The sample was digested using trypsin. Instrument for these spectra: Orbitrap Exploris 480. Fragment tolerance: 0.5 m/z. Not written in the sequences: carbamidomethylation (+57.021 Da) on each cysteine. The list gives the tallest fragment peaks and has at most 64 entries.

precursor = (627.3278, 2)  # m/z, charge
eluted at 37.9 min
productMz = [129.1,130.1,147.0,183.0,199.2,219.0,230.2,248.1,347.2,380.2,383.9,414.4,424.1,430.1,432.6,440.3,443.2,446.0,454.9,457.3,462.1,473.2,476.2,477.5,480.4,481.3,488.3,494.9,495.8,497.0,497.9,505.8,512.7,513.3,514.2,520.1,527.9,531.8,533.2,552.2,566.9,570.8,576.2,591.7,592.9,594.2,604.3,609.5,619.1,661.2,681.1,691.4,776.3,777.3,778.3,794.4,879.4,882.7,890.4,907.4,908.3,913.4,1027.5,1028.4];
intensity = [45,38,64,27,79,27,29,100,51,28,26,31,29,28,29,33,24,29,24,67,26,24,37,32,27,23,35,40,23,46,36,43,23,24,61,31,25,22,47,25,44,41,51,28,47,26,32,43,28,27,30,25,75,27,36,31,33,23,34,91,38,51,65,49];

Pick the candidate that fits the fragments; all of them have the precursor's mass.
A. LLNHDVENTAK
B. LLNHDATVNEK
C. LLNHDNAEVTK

LLNHDNAEVTK, listed as C. The b and y ion matches total 10 for A, 10 for B and 14 for C.

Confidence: 0.99
Peak assignments: 147.0 y1, 248.1 y2, 347.2 y3, 476.2 y4, 661.2 y6, 776.3 y7, 913.4 y8, 457.3 y8++, 1027.5 y9, 514.2 y9++, 570.8 y10++, 778.3 b7, 907.4 b8, 129.1 y1-H2O, 199.2 a2, 777.3 y7 M+1, 908.3 b8 M+1, 1028.4 y9 M+1